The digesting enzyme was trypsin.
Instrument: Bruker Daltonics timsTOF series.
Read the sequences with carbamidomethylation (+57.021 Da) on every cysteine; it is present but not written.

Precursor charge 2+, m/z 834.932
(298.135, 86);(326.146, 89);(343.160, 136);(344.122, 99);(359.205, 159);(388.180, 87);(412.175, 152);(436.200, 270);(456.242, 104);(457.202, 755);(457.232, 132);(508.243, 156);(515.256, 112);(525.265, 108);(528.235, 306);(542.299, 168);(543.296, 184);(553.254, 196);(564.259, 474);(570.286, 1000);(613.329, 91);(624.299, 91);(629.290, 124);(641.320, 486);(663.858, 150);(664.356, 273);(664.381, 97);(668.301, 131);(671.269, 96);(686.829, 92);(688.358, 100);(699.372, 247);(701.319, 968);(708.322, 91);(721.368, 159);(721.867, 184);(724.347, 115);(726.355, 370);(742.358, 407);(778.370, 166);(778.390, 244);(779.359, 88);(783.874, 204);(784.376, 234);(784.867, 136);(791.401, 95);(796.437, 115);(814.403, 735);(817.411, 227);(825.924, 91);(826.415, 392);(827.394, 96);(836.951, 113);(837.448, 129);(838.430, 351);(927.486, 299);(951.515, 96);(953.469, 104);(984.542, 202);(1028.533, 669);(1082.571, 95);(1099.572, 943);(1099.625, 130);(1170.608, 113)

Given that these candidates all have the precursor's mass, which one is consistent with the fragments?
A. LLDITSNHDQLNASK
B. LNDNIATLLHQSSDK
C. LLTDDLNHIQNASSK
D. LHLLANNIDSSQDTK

B fits best. Matched b and y ion counts: 1 for A, 14 for B, 1 for C and 1 for D.

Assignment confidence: high, 99%
Fragment matches: 436.200 = y4 | 564.259 = y5 | 701.319 = y6 | 814.403 = y7 | 927.486 = y8 | 1028.533 = y9 | 1099.572 = y10 | 663.858 = y12++ | 721.368 = y13++ | 778.390 = y14++ | 343.160 = b3 | 457.202 = b4 | 570.286 = b5 | 641.320 = b6 | 553.254 = b5-NH3 | 624.299 = b6-NH3 | 837.448 = b8-H2O | 838.430 = b8-NH3 | 951.515 = b9-NH3 | 613.329 = a6 | 825.924 = precursor-H2O++ | 826.415 = precursor-NH3++ | 721.867 = y13++ isotope